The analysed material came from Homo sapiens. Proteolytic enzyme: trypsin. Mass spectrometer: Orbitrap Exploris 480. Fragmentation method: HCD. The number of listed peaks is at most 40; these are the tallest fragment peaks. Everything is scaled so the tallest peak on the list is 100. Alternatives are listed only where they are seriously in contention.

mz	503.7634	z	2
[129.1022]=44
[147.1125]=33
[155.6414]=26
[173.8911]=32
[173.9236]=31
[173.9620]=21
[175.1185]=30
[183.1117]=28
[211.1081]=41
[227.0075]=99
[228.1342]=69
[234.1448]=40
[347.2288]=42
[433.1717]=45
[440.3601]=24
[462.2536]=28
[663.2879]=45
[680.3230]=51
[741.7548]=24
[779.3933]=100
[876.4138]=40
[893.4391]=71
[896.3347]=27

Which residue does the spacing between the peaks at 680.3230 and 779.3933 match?
The distance between the peaks is 99.0703, which fits the residue mass of valine (V), 99.0684.

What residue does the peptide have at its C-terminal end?
Lysine (K).

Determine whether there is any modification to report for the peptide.
Yes. On the peptide: dioxidation on W4.

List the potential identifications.
LNVW(+31.99)DLSK (probable)

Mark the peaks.
y1-H2O	129.1022
y1	147.1125
b2-NH3	211.1081
b2	228.1342
y2	234.1448
y3	347.2288
internal VW(+31.99)D	433.1717
y4	462.2536
y5	680.3230
y6	779.3933
y7-NH3	876.4138
y7	893.4391

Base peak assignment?
The annotation at m/z 779.3933 is y6, which stands for the last 6 residues (VWDLSK), charge 1+.

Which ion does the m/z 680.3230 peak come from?
m/z: 680.3230 | Ion: y5 | Description: the last 5 residues (WDLSK), charge 1+

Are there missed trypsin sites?
None present.